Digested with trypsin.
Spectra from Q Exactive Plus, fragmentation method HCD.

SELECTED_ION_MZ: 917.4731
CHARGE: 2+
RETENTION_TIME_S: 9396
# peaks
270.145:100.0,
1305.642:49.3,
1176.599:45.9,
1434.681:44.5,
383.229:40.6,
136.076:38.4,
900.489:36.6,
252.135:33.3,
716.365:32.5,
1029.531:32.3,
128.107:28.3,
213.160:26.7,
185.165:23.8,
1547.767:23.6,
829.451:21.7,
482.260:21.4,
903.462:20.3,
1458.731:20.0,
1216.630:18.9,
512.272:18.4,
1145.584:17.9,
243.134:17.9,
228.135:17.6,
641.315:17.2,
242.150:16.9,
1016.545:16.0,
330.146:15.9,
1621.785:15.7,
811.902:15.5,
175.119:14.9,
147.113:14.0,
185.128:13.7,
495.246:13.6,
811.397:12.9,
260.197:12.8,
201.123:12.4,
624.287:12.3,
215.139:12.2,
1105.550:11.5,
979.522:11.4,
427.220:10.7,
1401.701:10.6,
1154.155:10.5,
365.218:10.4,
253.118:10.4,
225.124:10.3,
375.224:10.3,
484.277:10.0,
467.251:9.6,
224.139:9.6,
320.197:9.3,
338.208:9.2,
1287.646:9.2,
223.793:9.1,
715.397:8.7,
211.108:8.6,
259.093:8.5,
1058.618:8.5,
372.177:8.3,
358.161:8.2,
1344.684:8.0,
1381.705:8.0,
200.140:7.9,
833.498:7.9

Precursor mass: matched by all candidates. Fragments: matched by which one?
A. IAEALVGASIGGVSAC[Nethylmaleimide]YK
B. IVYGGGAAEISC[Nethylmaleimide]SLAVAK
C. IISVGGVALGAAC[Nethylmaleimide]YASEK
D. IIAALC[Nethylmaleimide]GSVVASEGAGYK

It's B: IVYGGGAAEISC[Nethylmaleimide]SLAVAK. Matching the b and y ions to the spectrum gives 2 for A, 12 for B, 1 for C and 3 for D.

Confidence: high
Peak identities:
136.08	Y immonium
147.11	y(1)
185.17	a(2)
200.14	y(2)-H2O
201.12	y(2)-NH3
213.16	b(2)
242.15	internal AVA
811.40	y(16)++
811.90	y(16)++ isotope
903.46	y(8)
1016.55	y(9)
1145.58	y(10)
1216.63	y(11)
1287.65	y(12)
1344.68	y(13)
1401.70	y(14)
1458.73	y(15)
1621.79	y(16)